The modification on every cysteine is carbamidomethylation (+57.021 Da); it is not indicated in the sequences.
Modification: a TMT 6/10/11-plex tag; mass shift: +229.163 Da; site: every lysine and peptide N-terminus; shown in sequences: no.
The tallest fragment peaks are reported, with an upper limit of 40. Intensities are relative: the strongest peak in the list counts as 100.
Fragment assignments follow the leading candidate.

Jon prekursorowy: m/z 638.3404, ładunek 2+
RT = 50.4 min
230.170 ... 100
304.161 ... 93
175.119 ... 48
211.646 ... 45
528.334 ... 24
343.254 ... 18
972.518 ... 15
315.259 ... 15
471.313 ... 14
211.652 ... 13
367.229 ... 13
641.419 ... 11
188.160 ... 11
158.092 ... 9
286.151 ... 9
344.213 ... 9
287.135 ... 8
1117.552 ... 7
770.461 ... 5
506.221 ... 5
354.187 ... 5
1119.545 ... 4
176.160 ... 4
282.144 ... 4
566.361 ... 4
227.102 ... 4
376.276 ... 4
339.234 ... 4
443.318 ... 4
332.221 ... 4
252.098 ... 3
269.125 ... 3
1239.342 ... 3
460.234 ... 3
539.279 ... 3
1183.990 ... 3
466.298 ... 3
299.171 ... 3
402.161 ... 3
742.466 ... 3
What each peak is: 175.119 y1, 304.161 y2, 506.221 y4, 343.254 b1, 471.313 b2, 528.334 b3, 641.419 b4, 770.461 b5, 972.518 b7, 158.092 y1-NH3, 286.151 y2-H2O, 287.135 y2-NH3, 402.161 y3-NH3, 315.259 a1, 443.318 a2, 742.466 a5, 299.171 int QGL, 230.170 intact tag
First choice: LQGLESDER (prob. 99%)
Chemical formula: C50[13C]4H91N14[15N]O20; Matched intensity: 71%; Backbone bonds with an ion: 7 of 8; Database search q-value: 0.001; Protein match: Peroxiredoxin-4 (Prdx4, O08807); Position in protein: 38-46; Order not fixed by the main ion series: S6-D7

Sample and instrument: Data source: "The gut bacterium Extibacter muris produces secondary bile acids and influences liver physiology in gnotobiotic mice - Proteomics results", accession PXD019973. Organism: Mus musculus. Mice were colonized from birth with the minimal microbiota Oligo-MM with or without Extibacter muris and fed a low-fat or high-fat diet for eight weeks. Liver proteomes were measured by TMT-labelled untargeted proteomics to assess the effect of E. muris colonization. Conditions of this sample: material: liver. Digestion protease: trypsin. The mass spectrometer was Q Exactive HF.